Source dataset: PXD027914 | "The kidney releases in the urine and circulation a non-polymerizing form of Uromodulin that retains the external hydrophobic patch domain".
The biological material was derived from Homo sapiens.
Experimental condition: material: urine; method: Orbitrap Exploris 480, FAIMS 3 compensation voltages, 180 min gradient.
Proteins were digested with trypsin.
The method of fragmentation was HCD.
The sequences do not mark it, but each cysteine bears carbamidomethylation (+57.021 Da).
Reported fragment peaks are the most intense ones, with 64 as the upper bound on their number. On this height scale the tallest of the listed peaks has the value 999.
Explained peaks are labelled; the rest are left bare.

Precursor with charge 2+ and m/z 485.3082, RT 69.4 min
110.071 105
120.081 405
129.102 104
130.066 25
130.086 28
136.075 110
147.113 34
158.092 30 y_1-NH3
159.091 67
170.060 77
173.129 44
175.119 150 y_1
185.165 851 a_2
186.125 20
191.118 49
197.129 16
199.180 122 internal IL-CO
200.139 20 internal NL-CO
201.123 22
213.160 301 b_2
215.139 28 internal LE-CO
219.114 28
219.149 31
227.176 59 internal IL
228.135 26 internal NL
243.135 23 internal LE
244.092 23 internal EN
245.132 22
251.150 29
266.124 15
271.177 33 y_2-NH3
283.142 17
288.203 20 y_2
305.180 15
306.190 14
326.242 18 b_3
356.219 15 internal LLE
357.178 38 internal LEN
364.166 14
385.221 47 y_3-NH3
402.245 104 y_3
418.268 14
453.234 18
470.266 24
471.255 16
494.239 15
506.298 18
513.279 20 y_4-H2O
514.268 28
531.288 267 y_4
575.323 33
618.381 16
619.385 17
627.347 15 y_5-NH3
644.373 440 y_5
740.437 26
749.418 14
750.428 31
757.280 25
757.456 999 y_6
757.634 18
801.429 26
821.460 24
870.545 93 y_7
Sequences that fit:
1. VILLENLR	99%
Mods: none; Precursor error: -0.0 ppm; Matched intensity: 69%; Bonds covered: 7 of 7; Specificity: one end was not made by the enzyme; Residues whose order the peaks leave open: none